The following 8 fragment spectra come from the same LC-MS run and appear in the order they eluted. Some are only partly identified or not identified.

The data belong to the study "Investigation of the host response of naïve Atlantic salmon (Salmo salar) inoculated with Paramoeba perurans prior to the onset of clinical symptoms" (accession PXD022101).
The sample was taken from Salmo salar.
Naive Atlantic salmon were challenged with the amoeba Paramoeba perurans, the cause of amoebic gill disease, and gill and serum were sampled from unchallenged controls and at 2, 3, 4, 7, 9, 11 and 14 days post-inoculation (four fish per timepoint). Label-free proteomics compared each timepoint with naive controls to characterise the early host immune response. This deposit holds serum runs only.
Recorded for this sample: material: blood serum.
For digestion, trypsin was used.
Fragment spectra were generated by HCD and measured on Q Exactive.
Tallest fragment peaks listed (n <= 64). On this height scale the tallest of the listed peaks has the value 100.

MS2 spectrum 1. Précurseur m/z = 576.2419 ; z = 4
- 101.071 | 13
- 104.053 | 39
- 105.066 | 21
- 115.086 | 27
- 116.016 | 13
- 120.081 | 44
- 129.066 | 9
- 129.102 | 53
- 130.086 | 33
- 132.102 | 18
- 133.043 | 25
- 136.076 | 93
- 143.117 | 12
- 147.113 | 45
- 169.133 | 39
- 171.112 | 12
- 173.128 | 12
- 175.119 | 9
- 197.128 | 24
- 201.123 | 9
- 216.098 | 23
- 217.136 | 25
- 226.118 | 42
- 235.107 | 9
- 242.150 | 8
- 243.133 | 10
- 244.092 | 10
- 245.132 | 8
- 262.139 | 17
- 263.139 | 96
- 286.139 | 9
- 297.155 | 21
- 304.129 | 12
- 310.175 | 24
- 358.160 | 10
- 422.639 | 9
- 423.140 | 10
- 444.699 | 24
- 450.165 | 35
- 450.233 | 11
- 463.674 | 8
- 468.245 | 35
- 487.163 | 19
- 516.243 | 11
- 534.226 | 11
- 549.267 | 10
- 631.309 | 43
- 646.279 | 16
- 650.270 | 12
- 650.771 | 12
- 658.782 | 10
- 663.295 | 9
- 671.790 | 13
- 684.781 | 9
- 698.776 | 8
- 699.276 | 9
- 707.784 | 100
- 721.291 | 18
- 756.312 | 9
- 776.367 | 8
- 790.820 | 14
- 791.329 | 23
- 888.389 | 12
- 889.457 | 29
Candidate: SQC(+57.02)TVGLDPVFGDPC(+57.02)YGTYK and a calcium ion in place of two protons (+37.947 Da), position not fixed by the fragments
Probability correct: 40%
Alternative assignments: anything else [60%]
Neutral mass: 2300.938 Da
Peak labels: imm Q (101.07), imm F (120.08), y1-H2O (129.10), y1-NH3 (130.09), imm C(cam) (133.04), imm Y (136.08), y1 (147.11), b2 (216.10), int GLD (286.14), y2 (310.18), y7 2+ (444.70), y4-H2O (450.23), y4 (468.25), y5 (631.31), y12 2+ (721.29), y7 (888.39)

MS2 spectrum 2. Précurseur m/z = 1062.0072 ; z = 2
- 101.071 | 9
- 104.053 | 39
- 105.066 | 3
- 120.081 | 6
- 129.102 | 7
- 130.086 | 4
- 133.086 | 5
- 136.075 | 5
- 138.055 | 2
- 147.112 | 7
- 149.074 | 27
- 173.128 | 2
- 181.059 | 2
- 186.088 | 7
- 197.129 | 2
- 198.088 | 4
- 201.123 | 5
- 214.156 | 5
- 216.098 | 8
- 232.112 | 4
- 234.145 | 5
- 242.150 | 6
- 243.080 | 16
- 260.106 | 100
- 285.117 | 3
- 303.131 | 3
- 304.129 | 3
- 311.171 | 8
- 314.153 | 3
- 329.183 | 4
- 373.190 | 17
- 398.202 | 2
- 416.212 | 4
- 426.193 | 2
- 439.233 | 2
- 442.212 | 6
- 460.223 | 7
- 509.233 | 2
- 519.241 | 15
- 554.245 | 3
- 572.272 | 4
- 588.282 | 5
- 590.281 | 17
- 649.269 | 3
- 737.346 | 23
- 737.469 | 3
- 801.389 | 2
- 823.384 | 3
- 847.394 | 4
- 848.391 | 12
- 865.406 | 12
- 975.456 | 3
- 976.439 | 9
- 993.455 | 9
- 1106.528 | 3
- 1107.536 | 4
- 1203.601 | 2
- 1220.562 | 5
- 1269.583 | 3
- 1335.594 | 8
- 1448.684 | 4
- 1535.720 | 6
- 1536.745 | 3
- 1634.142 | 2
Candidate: MQLSQSLDNLQQFAD(-18.01)STSK
Probability correct: 50%
Alternative assignments: MQLSQSLDNLQQFADS(-18.01)TSK [20%]; MQLSQSLDNLQQFADST(-18.01)SK [15%]
Neutral mass: 2122.000 Da
Peak labels, taking the likeliest candidate: imm Q (101.07), imm M (104.05), imm F (120.08), y1-H2O (129.10), y1-NH3 (130.09), y1 (147.11), int LS-CO (173.13), int SQ-H2O (198.09), int LS (201.12), int QL-CO (214.16), int SQ (216.10), a2 (232.11), y2 (234.15), int QL (242.15), b2-NH3 (243.08), b2 (260.11), int SQS-H2O (285.12), int SQS (303.13), int QLS-H2O (311.17), int QLS (329.18), b3 (373.19), int LSQS (416.21), b4-H2O (442.21), b4 (460.22), y5 (519.24), y6-H2O (572.27), b5 (588.28), y6 (590.28), y7 (737.35), y15-H2O 2+ (823.38), y8-H2O (847.39), y8 (865.41), y9-H2O (975.46), y9-NH3 (976.44), y9 (993.46), y13 (1448.68), y14 (1535.72)

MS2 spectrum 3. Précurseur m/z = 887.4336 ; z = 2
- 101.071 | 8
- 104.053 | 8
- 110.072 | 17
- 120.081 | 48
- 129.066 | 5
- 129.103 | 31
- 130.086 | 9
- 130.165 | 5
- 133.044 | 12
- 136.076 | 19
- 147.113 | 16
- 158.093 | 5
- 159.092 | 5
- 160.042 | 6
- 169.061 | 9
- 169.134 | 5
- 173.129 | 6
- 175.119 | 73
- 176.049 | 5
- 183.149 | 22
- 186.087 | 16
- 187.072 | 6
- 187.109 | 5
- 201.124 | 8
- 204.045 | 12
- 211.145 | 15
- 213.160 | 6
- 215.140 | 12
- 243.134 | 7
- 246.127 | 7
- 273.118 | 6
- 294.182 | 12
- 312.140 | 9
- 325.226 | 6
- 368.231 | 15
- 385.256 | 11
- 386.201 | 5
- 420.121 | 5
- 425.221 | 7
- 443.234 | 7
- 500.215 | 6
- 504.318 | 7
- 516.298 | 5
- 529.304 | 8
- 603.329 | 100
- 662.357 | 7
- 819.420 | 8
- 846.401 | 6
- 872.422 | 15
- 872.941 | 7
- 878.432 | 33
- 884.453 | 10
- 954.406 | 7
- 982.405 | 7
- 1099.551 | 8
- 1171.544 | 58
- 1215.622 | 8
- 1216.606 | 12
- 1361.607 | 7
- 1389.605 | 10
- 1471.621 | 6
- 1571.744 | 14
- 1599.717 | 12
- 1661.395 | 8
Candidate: ISGQYLIMGADSMPIR and a sodium ion in place of a proton (+21.982 Da), position not fixed by the fragments
Probability correct: 90%
Organism: Salmo salar | Neutral mass: 1772.853 Da
Peak labels: imm Q (101.07), imm M (104.05), int GA (129.07), imm Y (136.08), y1-NH3 (158.09), a2 (173.13), y1 (175.12), int PI-CO (183.15), int GQ (186.09), b2 (201.12), int PI (211.15), int SGQ (273.12), y3-NH3 (368.23), y3 (385.26), b4 (386.20), y4 (516.30), y5 (603.33), b6 (662.36), p-H2O 2+ (878.43), y9-NH3 (982.41), b11 (1171.54), b13 (1389.61)

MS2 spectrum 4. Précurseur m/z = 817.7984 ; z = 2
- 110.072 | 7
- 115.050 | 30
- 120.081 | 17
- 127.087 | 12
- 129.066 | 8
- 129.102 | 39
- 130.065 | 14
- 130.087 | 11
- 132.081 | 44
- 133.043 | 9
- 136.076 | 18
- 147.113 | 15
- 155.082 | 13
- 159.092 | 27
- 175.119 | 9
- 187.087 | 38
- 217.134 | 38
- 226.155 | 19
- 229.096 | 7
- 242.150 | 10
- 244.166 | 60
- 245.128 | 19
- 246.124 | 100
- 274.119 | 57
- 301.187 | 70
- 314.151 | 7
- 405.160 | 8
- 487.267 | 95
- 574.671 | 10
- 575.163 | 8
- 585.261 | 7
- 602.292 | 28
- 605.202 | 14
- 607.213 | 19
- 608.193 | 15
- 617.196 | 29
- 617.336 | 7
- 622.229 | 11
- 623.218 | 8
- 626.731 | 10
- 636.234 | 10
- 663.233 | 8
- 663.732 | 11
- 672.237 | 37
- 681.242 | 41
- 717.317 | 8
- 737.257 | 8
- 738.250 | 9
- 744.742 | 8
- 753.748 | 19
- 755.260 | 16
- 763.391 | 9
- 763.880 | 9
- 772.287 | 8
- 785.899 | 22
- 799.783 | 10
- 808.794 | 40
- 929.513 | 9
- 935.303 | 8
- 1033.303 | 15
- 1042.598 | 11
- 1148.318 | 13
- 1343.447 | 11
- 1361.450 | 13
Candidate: SWPFC(+57.02)SDDDWGPK with a calcium ion in place of two protons (+37.947 Da); the site is not settled
Probability correct: 90%
Organism: Salmo salar | Neutral mass: 1633.582 Da
Peak labels: imm F (120.08), int GP-CO (127.09), y1-H2O (129.10), y1-NH3 (130.09), imm C(cam) (133.04), y1 (147.11), int GP (155.08), imm W (159.09), int PF-CO (217.13), y2-H2O (226.16), y2 (244.17), int PF (245.13), a2 (246.12), b2 (274.12), y3 (301.19), int PFC(+57.02) (405.16), y4 (487.27), y5-NH3 (585.26), y5 (602.29), int PFC(+57.02)SD (607.21), y11-H2O 2+ (672.24), y11 2+ (681.24), y6-H2O (737.26), y6 (755.26), p-H2O 2+ (808.79), b8 (1033.30)

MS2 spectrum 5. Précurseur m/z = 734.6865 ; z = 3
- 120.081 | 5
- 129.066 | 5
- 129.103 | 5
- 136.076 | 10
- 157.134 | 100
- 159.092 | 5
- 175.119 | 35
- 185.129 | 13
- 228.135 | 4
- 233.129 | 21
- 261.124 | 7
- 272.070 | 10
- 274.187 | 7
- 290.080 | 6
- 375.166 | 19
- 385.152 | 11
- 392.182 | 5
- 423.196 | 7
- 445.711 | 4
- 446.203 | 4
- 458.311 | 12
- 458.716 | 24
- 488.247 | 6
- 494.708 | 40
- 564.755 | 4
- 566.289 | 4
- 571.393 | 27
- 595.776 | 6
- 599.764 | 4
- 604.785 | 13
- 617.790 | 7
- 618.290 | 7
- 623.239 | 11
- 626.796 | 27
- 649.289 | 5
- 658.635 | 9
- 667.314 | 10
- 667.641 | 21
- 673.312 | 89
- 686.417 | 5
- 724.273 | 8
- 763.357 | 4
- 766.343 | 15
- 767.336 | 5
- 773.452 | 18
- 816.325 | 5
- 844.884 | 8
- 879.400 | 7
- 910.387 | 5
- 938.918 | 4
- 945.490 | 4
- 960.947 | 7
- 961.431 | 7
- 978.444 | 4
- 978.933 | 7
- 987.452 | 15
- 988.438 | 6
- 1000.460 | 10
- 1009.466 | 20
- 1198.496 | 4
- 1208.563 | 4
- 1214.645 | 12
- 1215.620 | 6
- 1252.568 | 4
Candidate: AIPYNLYDPATGDSDIALVR with a potassium ion in place of a proton (+37.956 Da) (unlocalised)
Probability correct: 90%
Organism: Salmo salar | Neutral mass: 2201.038 Da
Peak labels: imm Y (136.08), a2 (157.13), y1 (175.12), b2 (185.13), y2 (274.19), int PYN (375.17), y4 (458.31), int IPYN (488.25), y5 (571.39), y18 3+ (673.31), y6 (686.42), y7 (773.45), y16 2+ (879.40), y9 (945.49), y17 2+ (960.95), y18-H2O 2+ (1000.46), y18 2+ (1009.47), y12 (1214.65)

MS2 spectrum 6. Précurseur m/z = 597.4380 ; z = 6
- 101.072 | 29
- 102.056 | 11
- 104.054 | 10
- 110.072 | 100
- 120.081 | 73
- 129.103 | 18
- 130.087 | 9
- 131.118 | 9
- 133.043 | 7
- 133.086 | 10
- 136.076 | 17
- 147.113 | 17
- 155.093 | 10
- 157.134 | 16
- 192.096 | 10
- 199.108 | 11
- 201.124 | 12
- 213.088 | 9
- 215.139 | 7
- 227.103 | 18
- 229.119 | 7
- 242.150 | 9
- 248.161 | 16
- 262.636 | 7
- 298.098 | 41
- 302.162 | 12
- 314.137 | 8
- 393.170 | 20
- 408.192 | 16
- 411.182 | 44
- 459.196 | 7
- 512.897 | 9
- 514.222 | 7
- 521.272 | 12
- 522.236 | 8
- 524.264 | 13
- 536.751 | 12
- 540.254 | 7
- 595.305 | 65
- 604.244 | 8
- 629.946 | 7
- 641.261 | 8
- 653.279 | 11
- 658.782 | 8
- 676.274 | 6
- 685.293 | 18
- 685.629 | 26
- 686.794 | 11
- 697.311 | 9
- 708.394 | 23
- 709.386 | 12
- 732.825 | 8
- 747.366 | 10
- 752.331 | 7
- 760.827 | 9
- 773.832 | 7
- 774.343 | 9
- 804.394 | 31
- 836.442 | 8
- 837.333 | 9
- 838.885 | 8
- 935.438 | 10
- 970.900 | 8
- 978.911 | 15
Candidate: HC(+57.02)ILAIQPDTEFTPPELDASSFHMGPELC(+57.02)TK plus a calcium ion in place of two protons (+37.947 Da), site not determined
Probability correct: 90%
Neutral mass: 3578.584 Da
Peak labels: imm Q (101.07), imm E (102.06), imm M (104.05), imm H (110.07), imm F (120.08), y1-H2O (129.10), y1-NH3 (130.09), imm C(cam) (133.04), y1 (147.11), int TP (199.11), int PD (213.09), int PE (227.10), int IQ (242.15), y2 (248.16), b4 2+ (262.64), b2 (298.10), int PDT (314.14), b3-H2O (393.17), y3 (408.19), b3 (411.18), int SSFH (459.20), y4 (521.27), b4 (524.26), y9 2+ (536.75), b5 (595.31), y18 3+ (685.29), y18 3+ iso1 (685.63), y12 2+ (697.31), b6 (708.39), y13 2+ (732.83), y6 (747.37), y7 (804.39), b7 (836.44), y8 (935.44), y17 2+ (978.91)

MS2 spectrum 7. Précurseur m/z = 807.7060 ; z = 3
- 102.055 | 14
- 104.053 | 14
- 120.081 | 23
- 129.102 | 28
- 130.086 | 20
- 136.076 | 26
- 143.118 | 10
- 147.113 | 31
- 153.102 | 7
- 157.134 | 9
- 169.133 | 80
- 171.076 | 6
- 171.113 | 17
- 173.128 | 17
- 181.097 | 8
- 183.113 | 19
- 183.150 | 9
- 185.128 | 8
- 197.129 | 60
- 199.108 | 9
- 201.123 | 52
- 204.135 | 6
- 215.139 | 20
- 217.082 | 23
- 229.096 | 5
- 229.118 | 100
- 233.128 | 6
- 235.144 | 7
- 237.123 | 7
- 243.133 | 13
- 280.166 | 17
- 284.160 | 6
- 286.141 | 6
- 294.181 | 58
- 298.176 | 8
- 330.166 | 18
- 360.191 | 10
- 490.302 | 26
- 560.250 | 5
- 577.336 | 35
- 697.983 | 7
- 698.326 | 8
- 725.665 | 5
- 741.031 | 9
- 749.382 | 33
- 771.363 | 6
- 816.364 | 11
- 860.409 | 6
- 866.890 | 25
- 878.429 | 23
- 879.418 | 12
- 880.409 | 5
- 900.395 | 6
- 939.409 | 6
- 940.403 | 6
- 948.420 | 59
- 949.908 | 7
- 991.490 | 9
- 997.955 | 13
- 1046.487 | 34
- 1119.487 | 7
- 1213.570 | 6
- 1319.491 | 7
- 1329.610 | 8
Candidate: IDTPVYTTDMAAELEGDSPVFK + a sodium ion in place of a proton (+21.982 Da) (site open)
Probability correct: 90%
Neutral mass: 2420.096 Da
Peak labels: imm E (102.06), imm M (104.05), imm F (120.08), y1-H2O (129.10), y1-NH3 (130.09), imm Y (136.08), y1 (147.11), int TP-CO (171.11), int TP-H2O (181.10), y3 2+ (197.13), int TP (199.11), a2 (201.12), int LE-CO (215.14), int DT (217.08), b2 (229.12), int LE (243.13), y5-H2O 2+ (280.17), int SPV (284.16), y2 (294.18), int TPV (298.18), b3 (330.17), int PVY (360.19), y4 (490.30), y5 (577.34), y7 (749.38), y15 2+ (816.36), y8-H2O (860.41), y16 2+ (866.89), y8 (878.43), y17-H2O 2+ (939.41), y17 2+ (948.42), y18 2+ (997.96), y19 2+ (1046.49), y11 (1213.57)

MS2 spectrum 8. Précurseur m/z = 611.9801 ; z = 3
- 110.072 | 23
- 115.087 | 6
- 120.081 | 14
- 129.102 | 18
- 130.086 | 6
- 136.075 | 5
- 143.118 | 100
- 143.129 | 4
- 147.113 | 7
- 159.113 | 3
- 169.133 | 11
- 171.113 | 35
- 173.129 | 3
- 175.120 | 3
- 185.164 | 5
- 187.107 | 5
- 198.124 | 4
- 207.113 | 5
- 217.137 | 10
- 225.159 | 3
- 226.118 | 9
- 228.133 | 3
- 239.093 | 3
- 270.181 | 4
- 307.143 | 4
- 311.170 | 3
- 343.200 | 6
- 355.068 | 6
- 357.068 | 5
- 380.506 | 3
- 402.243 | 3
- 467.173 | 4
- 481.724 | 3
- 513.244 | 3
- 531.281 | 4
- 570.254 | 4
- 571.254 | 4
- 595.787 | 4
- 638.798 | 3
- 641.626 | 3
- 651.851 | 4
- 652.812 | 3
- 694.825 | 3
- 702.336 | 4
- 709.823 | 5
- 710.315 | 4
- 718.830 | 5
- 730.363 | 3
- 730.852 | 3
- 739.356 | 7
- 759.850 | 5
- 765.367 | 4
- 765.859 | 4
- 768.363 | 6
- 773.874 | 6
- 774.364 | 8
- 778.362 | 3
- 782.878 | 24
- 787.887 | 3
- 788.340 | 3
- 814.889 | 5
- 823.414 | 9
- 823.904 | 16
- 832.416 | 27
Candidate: no reliable match
Neutral mass: 1832.918 Da